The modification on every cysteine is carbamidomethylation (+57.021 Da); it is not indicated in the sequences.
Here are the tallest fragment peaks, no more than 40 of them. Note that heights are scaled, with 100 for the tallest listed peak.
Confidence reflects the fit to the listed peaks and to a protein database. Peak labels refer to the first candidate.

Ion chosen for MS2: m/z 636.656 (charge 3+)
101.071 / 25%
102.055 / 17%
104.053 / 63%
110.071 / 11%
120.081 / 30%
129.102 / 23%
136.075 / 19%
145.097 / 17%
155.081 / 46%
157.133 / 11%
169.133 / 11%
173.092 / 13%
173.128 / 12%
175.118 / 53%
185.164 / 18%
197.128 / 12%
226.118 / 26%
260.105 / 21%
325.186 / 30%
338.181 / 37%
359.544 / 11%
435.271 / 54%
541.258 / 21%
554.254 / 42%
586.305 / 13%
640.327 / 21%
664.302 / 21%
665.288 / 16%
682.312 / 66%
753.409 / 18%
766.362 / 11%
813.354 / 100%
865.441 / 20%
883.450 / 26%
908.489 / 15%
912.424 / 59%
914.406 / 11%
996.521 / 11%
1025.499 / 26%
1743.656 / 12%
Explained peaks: 101.071 = immonium Q, 102.055 = immonium E, 104.053 = immonium M, 136.075 = immonium Y, 145.097 = a2, 155.081 = b2-H2O, 169.133 = PV-CO internal, 173.092 = b2, 175.118 = y1, 197.128 = PV internal, 226.118 = b3-H2O, 260.105 = MQ internal, 325.186 = PVQ internal, 338.181 = y2, 541.258 = PVQSE internal, 554.254 = y4, 640.327 = PVQSEV internal, 664.302 = y5-H2O, 665.288 = y5-NH3, 682.312 = y5, 813.354 = y6, 865.441 = b9-H2O, 883.450 = b9, 912.424 = y7, 1025.499 = y8
Best candidate: ATAPVQSEVLVMQSEYR, almost certain
Calculated mass: 1906.9459 Da
Backbone bonds with an ion: 8 of 16
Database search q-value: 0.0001
Protein's organism: Homo sapiens
Observed mass: 1906.946 Da

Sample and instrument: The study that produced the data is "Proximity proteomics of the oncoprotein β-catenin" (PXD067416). Sample origin: Homo sapiens. Recorded for this sample: strain: HEK293T; material: cells, streptavidin pull-down of biotinylated proteins; treatment: biotin; dose: 500 µM biotin; time: 0.5 h biotin labelling; medium: DMEM with 10% fetal bovine serum. Digested with trypsin. Fragmentation was carried out by HCD, with LTQ Orbitrap Velos as the instrument.